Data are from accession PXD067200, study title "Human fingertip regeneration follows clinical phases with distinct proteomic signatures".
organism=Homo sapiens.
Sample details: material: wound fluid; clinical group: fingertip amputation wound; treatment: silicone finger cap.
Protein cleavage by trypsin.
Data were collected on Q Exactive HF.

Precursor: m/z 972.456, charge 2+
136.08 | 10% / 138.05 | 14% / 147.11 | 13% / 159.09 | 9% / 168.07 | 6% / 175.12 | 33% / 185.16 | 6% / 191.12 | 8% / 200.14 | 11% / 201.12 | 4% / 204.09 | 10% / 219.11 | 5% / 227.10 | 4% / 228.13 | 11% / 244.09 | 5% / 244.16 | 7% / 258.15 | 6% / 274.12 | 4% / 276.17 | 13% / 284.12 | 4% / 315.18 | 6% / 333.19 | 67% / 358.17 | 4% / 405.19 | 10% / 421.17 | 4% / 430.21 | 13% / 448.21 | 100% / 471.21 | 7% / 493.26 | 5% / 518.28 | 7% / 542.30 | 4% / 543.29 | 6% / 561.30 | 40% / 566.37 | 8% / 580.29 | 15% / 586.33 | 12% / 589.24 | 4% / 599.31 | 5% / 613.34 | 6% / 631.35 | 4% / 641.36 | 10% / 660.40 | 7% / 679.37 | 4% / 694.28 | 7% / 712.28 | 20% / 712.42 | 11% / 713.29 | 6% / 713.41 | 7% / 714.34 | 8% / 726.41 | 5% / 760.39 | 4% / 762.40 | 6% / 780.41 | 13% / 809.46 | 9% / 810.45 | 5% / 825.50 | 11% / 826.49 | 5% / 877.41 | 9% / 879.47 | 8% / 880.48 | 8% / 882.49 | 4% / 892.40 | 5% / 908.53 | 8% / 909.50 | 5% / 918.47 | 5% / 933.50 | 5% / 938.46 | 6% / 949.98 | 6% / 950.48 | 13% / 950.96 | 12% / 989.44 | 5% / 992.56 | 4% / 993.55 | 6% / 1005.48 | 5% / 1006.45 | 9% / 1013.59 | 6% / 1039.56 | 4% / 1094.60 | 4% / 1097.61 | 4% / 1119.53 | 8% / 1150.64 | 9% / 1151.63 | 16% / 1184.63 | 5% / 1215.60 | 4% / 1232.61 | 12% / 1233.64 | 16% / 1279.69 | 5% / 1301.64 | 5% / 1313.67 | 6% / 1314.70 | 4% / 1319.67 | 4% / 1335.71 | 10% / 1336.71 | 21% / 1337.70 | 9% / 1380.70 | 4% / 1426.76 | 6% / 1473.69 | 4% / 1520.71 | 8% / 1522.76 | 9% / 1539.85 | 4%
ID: NLNEKDYELLC[Trioxidation]LDGTR 0.90
Molecular formula: C80H130N22O32S | Bond coverage: 13 of 15 | From protein: Serotransferrin (TF, P02787) | Measured neutral mass: 1942.897 Da
Peaks accounted for:
175.12,y1
276.17,y2
333.19,y3
448.21,y4
561.30,y5
938.46,y8
1473.69,y12
228.13,b2
471.21,b4
599.31,b5
714.34,b6
877.41,b7
1006.45,b8
1119.53,b9
1232.61,b10
315.18,y3-H2O
430.21,y4-H2O
543.29,y5-H2O
694.28,y6-H2O
1215.60,b10-NH3
200.14,a2
244.09,internal NE
258.15,internal EK
136.08,imm. Y